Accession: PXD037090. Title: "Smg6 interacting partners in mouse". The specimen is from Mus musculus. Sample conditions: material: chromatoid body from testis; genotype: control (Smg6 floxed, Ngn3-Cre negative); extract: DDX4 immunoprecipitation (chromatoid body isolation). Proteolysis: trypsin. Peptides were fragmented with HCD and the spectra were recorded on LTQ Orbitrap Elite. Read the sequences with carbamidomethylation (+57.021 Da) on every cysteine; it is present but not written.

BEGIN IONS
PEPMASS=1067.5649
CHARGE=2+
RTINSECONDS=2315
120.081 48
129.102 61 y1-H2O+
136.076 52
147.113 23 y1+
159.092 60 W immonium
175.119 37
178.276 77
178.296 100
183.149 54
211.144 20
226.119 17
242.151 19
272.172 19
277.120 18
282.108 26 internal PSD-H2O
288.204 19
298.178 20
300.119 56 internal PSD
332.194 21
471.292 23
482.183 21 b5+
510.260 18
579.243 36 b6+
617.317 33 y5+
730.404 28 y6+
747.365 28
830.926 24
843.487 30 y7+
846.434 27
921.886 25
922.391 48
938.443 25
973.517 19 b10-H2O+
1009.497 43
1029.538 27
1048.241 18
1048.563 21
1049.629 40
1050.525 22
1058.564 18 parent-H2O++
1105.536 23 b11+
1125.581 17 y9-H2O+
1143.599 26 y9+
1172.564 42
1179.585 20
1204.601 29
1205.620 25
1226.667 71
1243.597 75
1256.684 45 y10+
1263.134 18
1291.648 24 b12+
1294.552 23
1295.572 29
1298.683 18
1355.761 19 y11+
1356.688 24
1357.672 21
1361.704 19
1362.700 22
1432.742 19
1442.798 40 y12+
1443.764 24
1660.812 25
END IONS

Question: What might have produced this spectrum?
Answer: [Gln->pyro-Glu]-QAPSDPISVLNWLLNDLQK
Estimated probability: 0.99

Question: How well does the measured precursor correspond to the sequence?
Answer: Theoretical m/z 1067.5626; mass error +2.2 ppm.

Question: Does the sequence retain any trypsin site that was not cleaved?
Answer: None were missed.

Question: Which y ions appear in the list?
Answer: y1, y5, y6, y7, y9, y10, y11 and y12.

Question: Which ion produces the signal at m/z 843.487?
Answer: You are looking at y7+ at m/z 843.487, which corresponds to the last 7 residues (LLNDLQK), charge 1+.